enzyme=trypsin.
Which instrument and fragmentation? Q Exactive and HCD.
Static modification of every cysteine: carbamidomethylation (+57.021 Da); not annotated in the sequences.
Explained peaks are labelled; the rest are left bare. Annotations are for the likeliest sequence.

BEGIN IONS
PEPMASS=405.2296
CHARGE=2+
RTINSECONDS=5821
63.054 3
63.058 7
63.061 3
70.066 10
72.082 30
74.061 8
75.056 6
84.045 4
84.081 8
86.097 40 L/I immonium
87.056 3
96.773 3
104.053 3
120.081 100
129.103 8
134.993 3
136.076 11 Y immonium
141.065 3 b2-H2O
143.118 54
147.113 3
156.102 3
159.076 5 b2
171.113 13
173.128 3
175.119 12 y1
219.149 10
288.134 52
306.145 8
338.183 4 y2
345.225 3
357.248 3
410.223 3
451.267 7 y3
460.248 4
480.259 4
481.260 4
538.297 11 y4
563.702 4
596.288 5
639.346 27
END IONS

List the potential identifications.
1. SALSLYR (0.95)

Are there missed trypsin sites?
No.

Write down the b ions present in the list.
b2.